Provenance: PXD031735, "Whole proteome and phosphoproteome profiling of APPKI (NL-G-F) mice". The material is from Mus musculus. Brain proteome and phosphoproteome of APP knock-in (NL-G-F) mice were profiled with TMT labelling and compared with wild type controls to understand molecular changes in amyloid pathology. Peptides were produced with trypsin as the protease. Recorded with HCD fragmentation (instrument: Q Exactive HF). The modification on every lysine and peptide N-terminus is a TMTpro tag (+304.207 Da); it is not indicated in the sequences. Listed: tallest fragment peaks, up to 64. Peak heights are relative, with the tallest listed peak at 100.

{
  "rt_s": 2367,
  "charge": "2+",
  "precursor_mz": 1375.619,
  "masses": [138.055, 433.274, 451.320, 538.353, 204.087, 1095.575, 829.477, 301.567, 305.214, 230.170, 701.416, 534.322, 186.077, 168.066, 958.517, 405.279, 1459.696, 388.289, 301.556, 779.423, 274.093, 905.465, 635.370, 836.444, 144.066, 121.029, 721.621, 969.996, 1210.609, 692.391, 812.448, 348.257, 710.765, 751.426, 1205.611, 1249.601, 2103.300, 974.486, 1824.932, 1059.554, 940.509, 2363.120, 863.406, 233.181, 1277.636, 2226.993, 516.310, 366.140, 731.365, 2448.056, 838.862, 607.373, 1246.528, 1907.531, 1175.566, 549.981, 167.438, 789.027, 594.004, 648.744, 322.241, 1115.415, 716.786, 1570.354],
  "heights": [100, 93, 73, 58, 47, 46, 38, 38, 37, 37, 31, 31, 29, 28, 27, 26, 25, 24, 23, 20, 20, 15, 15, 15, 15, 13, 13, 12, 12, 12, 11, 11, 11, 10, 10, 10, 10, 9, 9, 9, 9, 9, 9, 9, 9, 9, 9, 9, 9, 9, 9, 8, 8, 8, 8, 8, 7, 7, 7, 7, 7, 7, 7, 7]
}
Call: QTTGSGS[Phospho]S[Phospho]QELDHEQYSK
P(correct): 99%
Molecular formula: C96[13C]14H176N26[15N]4O47P2; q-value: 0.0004; Stretches of unproven order: S7-L11
Assignments: 305.214 tag ion; 405.279 a1; 433.274 b1; 451.320 y1; 516.310 b2-H2O; 534.322 b2; 538.353 y2; 607.373 a3; 635.370 b3; 692.391 b4; 701.416 y3; 751.426 a5; 779.423 b5; 812.448 y4-NH3; 829.477 y4; 836.444 b6; 905.465 b7-H3PO4; 940.509 y5-H2O; 958.517 y5; 1095.575 y6; 1210.609 y7